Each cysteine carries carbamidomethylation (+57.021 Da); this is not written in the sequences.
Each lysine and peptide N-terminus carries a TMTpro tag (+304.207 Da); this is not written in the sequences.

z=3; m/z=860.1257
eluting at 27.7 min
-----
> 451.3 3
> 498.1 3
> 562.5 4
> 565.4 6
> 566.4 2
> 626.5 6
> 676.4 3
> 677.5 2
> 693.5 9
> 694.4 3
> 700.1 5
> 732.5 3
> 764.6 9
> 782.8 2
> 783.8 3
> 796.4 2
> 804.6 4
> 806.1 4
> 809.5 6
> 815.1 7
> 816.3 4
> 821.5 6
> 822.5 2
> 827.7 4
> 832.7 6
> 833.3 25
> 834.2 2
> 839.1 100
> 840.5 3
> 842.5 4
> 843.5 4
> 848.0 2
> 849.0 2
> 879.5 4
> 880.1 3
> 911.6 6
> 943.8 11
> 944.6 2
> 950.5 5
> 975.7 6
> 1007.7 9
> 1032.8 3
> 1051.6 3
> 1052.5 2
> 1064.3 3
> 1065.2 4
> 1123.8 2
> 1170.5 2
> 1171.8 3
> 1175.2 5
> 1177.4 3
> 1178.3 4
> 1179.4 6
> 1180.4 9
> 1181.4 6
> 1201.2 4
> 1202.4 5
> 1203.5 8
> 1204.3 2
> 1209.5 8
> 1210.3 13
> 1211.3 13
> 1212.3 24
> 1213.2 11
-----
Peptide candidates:
1. KQEEQM(ox)ETEQQNK	secure
Modifications: oxidation on M6 | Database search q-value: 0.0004 | Observed mass: 2577.355 Da | Residues the ladder does not order: K1-E4, Q5-E7
Annotated peaks: 451.3: y1 | 565.4: y2 | 566.4: y2+i | 676.4: y3-17 | 693.5: y3 | 694.4: y3+i | 764.6: b7^2 | 821.5: y4 | 822.5: y4+i | 879.5: b9^2 | 943.8: b10^2 | 950.5: y5 | 1007.7: b11^2 | 1051.6: y6 | 1052.5: y6+i | 1123.8: b4

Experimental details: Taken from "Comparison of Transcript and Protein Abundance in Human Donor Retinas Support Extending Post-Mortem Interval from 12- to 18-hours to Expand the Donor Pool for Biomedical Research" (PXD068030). organism=Homo sapiens. Recorded for this sample: material: retina (macular punch inferior to fovea); mixed in multiplex: post-mortem interval 12 h and 18 h, 7 donors; fraction: high pH fraction 22% acetonitrile. Protease: trypsin. For these measurements the instrument was Orbitrap Eclipse and fragmentation was done by CID. Fragments were measured at unit resolution, so match them within 0.5 m/z.